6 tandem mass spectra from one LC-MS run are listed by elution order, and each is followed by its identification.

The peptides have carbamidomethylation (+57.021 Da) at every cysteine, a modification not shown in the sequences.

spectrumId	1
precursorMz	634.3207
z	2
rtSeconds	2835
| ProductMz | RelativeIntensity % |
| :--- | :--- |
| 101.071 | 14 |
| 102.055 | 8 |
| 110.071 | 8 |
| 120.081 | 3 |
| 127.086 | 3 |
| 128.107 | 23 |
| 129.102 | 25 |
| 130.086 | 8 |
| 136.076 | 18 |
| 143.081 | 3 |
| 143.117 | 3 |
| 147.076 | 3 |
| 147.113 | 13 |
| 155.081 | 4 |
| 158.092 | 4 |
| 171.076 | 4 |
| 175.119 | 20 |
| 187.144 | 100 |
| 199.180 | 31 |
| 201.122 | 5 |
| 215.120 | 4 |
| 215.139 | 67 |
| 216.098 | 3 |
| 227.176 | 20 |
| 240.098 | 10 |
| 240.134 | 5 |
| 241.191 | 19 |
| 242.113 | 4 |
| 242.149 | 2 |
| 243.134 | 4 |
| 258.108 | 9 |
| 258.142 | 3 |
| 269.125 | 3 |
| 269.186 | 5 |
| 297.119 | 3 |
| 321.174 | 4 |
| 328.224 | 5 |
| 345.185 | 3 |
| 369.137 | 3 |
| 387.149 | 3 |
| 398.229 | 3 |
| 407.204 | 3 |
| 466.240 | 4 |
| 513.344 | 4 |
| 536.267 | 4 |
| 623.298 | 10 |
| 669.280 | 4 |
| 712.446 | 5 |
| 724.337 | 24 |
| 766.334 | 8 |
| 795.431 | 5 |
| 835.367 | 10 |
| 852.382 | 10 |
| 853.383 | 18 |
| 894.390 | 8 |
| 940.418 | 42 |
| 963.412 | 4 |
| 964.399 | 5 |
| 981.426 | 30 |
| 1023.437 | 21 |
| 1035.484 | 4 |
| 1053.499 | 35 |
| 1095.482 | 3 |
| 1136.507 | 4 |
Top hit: TLLSETSSQSSK [very strong]
Peak identities: 187.144 -> a2, 215.139 -> b2, 940.418 -> y9, 1053.499 -> y10, 199.180 -> internal LL-CO, 129.102 -> y1-H2O, 724.337 -> y7, 227.176 -> internal LL, 853.383 -> y8, 101.071 -> immonium Q, 147.113 -> y1, 623.298 -> y6, 835.367 -> y8-H2O, 130.086 -> y1-NH3, 102.055 -> immonium E, 201.122 -> internal LS, 328.224 -> b3, 1035.484 -> y10-H2O, 536.267 -> y5, 321.174 -> y3, 216.098 -> internal SQ

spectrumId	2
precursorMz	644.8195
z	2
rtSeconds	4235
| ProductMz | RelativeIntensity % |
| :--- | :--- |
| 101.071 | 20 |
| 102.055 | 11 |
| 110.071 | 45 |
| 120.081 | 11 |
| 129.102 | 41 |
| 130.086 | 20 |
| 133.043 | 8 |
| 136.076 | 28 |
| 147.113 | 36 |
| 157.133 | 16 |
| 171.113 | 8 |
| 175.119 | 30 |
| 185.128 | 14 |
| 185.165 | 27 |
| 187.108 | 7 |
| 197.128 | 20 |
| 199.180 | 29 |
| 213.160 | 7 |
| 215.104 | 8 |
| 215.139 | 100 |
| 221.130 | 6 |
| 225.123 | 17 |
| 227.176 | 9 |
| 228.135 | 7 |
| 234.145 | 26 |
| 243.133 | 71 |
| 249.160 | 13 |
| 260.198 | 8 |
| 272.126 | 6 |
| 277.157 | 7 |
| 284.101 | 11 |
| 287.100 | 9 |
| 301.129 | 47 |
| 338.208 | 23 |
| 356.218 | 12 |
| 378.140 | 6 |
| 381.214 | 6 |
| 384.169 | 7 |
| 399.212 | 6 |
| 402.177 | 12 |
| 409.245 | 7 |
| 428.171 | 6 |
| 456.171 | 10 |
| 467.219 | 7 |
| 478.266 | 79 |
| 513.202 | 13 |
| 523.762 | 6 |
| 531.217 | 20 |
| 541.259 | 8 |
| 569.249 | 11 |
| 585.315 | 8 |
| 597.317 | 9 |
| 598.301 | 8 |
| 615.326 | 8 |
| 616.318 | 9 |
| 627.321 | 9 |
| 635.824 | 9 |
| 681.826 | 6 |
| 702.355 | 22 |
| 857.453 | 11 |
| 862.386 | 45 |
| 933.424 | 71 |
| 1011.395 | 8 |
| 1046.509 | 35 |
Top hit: ELLACSHPFSK [very strong]
Peak identities: 215.139 -> a2, 478.266 -> y4, 243.133 -> b2, 933.424 -> y8, 110.071 -> immonium H, 862.386 -> y7, 129.102 -> y1-H2O, 147.113 -> y1, 1046.509 -> y9, 199.180 -> internal LL-CO, 234.145 -> y2, 338.208 -> b3-H2O, 702.355 -> y6, 130.086 -> y1-NH3, 225.123 -> b2-H2O, 157.133 -> internal LA-CO, 185.128 -> internal LA, 356.218 -> b3, 102.055 -> a1, 120.081 -> immonium F, 227.176 -> internal LL, 597.317 -> y5-H2O, 598.301 -> y5-NH3, 615.326 -> y5, 133.043 -> immonium C(cam), 409.245 -> b4-H2O, 467.219 -> y8^2+, 381.214 -> y3, 523.762 -> y9^2+

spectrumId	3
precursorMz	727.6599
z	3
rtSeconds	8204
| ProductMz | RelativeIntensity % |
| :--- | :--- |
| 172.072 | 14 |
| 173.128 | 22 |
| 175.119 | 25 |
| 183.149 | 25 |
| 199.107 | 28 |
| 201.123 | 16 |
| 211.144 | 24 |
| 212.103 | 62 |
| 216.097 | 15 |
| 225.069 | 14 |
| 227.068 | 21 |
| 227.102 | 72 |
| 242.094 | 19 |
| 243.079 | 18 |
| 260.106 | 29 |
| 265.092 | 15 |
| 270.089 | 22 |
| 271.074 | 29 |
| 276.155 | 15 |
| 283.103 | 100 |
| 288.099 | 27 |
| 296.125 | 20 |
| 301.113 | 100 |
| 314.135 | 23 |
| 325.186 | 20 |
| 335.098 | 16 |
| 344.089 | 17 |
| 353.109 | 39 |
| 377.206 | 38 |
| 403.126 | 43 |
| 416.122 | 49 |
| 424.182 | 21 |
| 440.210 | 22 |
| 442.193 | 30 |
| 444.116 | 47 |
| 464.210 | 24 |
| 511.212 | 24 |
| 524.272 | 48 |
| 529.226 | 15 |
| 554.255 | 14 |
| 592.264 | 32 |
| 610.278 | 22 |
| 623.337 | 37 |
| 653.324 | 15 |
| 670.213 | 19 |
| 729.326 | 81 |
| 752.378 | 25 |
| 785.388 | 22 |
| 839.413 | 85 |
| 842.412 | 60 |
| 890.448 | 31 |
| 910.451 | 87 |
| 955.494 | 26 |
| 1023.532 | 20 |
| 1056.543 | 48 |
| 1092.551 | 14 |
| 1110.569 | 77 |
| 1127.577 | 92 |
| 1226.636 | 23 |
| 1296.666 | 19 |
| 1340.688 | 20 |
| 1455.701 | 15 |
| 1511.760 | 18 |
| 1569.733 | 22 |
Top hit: [-17.0265]-QDGCPESQSVSLASEVFTEK [very strong]
Peak identities: 910.451 -> y8, 839.413 -> y7, 1110.569 -> y10, 416.122 -> a4, 524.272 -> y4, 444.116 -> b4, 377.206 -> y3, 623.337 -> y5, 442.193 -> internal PESQ, 752.378 -> y6, 314.135 -> internal PES, 227.068 -> b2, 296.125 -> internal PES-H2O, 1023.532 -> y9, 670.213 -> b6, 1296.666 -> y12, 1511.760 -> y14, 529.226 -> internal PESQS, 276.155 -> y2, 1092.551 -> y10-H2O

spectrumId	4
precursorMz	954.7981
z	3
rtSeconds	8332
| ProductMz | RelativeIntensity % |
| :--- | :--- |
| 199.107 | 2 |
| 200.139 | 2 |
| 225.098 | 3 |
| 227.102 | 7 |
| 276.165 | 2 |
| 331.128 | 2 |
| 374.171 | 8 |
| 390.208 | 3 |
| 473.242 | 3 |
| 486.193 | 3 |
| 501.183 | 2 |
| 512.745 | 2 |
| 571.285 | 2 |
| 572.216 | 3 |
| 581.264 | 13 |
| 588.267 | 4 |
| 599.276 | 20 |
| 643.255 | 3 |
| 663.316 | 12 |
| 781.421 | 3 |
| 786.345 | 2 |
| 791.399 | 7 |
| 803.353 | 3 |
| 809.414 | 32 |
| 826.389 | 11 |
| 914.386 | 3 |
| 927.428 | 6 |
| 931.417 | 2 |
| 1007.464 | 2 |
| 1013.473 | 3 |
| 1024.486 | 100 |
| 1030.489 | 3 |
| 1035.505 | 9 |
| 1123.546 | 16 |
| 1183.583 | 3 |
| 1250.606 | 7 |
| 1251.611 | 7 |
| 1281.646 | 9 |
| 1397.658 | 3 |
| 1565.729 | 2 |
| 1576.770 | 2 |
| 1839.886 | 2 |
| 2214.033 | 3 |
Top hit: HSSSSLPLPEFVDNTQVPTYCLNTR [very strong]
Peak identities: 1024.486 -> y8, 809.414 -> b8, 599.276 -> b6, 1123.546 -> y9, 581.264 -> b6-H2O, 663.316 -> y5, 826.389 -> y6, 1281.646 -> b12, 1035.505 -> b10, 374.171 -> internal PEF, 1251.611 -> y10, 791.399 -> b8-H2O, 227.102 -> internal PE, 927.428 -> y7, 588.267 -> internal PEFVD, 390.208 -> y3, 486.193 -> b5, 781.421 -> a8, 225.098 -> b2, 512.745 -> y8^2+, 199.107 -> internal PT, 1007.464 -> y8-NH3, 571.285 -> a6, 276.165 -> y2

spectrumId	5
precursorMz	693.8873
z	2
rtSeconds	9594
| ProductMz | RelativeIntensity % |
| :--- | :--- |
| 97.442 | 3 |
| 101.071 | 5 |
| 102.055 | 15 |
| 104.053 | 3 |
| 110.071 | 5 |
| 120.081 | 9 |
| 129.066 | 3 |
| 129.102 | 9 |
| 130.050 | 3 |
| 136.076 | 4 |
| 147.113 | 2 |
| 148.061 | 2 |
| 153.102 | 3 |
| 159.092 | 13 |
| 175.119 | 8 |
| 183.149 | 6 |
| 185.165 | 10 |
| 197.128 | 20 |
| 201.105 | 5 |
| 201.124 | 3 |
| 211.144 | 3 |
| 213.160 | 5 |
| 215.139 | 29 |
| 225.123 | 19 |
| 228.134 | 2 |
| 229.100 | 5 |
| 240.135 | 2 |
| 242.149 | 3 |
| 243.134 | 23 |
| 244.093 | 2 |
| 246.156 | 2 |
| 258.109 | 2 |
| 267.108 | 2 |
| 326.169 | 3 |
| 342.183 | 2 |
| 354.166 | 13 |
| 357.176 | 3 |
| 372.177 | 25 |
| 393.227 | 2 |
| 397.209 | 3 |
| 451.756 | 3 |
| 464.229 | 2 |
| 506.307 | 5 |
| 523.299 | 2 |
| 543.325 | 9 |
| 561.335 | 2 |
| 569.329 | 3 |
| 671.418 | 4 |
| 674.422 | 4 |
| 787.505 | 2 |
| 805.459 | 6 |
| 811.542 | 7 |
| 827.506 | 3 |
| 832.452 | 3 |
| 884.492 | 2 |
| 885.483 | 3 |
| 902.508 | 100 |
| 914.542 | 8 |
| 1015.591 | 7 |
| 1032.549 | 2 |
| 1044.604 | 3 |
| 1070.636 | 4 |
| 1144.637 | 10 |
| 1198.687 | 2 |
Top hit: EIEIPLGELFAR [very strong]
Peak identities: 902.508 -> y8, 215.139 -> a2, 372.177 -> b3, 243.134 -> b2, 225.123 -> b2-H2O, 102.055 -> a1, 354.166 -> b3-H2O, 1144.637 -> y10, 120.081 -> immonium F, 175.119 -> y1, 1015.591 -> y9, 183.149 -> internal IP-CO, 805.459 -> y7, 506.307 -> y4, 451.756 -> y8^2+, 211.144 -> internal IP, 397.209 -> internal PLGE, 885.483 -> y8-NH3, 246.156 -> y2, 884.492 -> y8-H2O, 393.227 -> y3

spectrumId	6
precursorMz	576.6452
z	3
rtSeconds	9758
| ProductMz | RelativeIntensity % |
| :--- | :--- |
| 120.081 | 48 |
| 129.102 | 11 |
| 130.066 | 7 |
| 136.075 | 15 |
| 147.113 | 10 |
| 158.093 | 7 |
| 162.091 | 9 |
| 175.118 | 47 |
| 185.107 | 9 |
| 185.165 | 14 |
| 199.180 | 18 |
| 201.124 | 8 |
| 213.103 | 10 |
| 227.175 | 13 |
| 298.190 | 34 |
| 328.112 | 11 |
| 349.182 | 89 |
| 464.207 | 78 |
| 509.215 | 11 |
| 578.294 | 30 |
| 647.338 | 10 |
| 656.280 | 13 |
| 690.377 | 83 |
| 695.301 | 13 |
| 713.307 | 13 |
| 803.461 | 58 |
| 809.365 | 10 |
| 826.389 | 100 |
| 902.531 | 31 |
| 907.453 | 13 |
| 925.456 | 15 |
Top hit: GPDDLQSLVLLLDSSR [strong]
Peak identities: 826.389 -> b8, 349.182 -> y3, 690.377 -> y6, 464.207 -> y4, 803.461 -> y7, 175.118 -> y1, 902.531 -> y8, 199.180 -> internal LL-CO, 925.456 -> b9, 695.301 -> b7-H2O, 713.307 -> b7, 907.453 -> b9-H2O, 227.175 -> internal LL, 328.112 -> internal PDD, 809.365 -> b8-NH3, 201.124 -> internal SL, 158.093 -> y1-NH3

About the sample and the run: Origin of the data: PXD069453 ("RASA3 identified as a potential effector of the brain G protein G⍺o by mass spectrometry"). The sample analysed here came from Mus musculus. Whole brain lysate pretreated with GDP or GTPγS; anti-Gαo or control IgG crosslinked-bead IP; short SDS-PAGE gel plug, in-gel trypsin digestion; nanoACQUITY UPLC C18, Q Exactive Plus DDA HCD. Recorded for this sample: material: whole brain lysate immunoprecipitate; treatment: anti-Gαo IP, GDP; dose: 100 µM nucleotide; extract: gel plug in-gel tryptic digest. enzyme=trypsin. The peptides were measured on Q Exactive Plus.